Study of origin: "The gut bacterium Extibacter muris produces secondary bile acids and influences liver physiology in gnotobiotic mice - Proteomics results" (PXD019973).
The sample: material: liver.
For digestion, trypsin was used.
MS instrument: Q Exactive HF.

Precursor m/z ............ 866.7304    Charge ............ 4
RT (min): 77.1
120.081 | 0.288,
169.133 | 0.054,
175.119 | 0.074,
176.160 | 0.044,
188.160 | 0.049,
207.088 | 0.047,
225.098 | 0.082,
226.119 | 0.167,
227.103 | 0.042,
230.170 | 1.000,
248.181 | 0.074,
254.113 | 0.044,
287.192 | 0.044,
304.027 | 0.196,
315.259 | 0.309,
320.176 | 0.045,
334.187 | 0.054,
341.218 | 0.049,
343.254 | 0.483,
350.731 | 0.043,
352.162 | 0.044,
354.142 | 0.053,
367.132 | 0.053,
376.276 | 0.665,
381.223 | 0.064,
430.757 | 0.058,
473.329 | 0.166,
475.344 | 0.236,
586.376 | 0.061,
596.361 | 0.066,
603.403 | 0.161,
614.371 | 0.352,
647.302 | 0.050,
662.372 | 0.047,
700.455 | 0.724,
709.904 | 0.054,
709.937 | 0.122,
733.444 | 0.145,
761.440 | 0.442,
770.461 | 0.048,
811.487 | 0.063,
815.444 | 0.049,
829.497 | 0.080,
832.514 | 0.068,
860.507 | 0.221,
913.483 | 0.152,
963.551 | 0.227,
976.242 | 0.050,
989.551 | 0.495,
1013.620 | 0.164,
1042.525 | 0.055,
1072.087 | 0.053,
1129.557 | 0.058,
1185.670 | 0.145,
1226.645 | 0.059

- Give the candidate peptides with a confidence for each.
  (tmt)-LPSSFVEPVHSEPVK(tmt)DEDALEPQVK(tmt)
Confidence: very strong, 99%

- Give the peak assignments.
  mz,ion
120.081,imm F
207.088,HS-H2O internal
225.098,HS internal
226.119,PQ internal
227.103,EP internal
230.170,intact tag
315.259,a1
334.187,PVH internal
343.254,b1
350.731,y4++
354.142,HSE internal
376.276,y1
475.344,y2
586.376,y3-NH3
596.361,b4-H2O
603.403,y3
614.371,b4
647.302,PSSFVE internal
700.455,y4
733.444,a5
761.440,b5
811.487,y5-H2O
829.497,y5
832.514,a6
860.507,b6
913.483,PVK(tmt)DED internal
963.551,y13++
989.551,b7
1013.620,y7
1185.670,b9